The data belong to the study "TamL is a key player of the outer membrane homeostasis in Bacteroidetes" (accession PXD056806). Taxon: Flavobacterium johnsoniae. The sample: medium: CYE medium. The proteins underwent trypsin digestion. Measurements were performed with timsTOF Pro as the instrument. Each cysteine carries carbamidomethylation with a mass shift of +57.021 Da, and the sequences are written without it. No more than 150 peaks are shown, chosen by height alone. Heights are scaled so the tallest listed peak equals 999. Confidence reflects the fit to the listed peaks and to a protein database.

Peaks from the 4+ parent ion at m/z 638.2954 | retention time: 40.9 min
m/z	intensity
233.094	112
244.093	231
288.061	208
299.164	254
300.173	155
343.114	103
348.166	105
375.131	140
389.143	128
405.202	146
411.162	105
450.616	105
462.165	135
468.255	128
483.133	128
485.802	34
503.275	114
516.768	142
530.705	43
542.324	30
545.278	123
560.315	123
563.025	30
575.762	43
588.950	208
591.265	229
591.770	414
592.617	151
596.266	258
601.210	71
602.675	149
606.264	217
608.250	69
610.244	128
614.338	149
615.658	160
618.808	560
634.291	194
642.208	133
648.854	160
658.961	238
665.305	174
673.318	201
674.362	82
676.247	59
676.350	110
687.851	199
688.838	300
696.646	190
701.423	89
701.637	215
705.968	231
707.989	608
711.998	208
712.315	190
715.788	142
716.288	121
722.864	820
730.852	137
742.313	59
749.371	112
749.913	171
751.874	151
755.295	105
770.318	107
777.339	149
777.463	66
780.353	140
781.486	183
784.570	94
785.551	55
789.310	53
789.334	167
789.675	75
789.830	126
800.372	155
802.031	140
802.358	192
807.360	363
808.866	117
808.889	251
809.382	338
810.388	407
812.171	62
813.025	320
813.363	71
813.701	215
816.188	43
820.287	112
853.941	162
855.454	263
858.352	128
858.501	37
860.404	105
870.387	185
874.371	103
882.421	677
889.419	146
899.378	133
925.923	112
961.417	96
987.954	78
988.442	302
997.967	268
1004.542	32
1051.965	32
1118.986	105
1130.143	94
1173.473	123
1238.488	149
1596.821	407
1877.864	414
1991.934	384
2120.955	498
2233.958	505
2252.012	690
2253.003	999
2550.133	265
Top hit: IGQMENNFGDAHFRGSDNGNTIR (99%)
Modifications: none; Molecular formula: C105H160N36O37S; Mass error: +2.3 ppm; Bonds covered: 13 of 22; Source protein: Porin (SAMN05444388_101124, A0A1M5FVJ1); Residues: 168-190; Taxon: Flavobacterium johnsoniae; Measured neutral mass: 2549.152 Da; Order taken from the database: G2-Q3, G9-D10, A11-H12, G15-D17, G19-R23
Peak identities: 244.09 is int GDA; 545.28 is y10 2+; 560.32 is y5; 618.81 is y11 2+; 674.36 is y6; 722.86 is y13 2+; 770.32 is b7-NH3; 800.37 is b14-H2O 2+; 808.89 is y15 2+; 809.38 is b14 2+; 813.03 is y22 3+; 813.36 is y22 3+ M+1; 882.42 is y16 2+; 987.95 is y18-NH3 2+; 1051.97 is y19-H2O 2+; 1877.86 is y17; 1991.93 is y18; 2120.96 is y19; 2233.96 is y20-H2O; 2252.01 is y20; 2253.00 is y20 M+1